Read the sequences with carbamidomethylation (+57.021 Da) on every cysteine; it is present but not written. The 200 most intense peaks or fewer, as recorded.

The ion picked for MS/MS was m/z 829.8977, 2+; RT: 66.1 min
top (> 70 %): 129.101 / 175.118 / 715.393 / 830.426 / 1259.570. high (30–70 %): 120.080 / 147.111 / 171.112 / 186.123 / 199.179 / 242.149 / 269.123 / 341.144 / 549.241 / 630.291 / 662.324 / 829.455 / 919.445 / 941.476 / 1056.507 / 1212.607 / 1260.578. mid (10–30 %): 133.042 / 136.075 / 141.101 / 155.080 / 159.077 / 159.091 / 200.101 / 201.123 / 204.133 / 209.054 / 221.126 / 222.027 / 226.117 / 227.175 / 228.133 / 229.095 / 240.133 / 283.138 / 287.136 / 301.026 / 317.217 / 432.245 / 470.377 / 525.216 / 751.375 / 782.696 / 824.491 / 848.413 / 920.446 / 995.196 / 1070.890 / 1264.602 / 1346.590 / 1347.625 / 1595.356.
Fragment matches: 175.12 is y1, 549.24 is y4, 662.32 is y5, 848.41 is y6, 919.45 is y7, 1259.57 is y10, 630.29 is y10++, 1346.59 is y11, 171.11 is b2, 242.15 is b3, 200.10 is GAA internal, 341.14 is PQD internal, 159.09 is W immonium, 920.45 is y7 isotope, 1260.58 is y10 isotope
Call: IGAASPQDAWIQMDR
Posterior probability: 0.99
Modifications: none
Elemental formula: C71H111N21O23S
Explained intensity: 34%
Bond coverage: 9 of 14
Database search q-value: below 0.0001
Organism: Nitrospira moscoviensis
Residues whose order the peaks leave open: I1-G2, P6-D8, Q12-D14

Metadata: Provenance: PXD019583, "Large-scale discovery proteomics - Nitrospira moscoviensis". Organism(s): Nitrospira moscoviensis. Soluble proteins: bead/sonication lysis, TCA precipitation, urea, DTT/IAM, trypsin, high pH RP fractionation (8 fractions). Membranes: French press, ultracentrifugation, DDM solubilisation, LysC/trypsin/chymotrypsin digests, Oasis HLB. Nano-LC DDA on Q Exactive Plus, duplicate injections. Proteolysis was carried out with trypsin.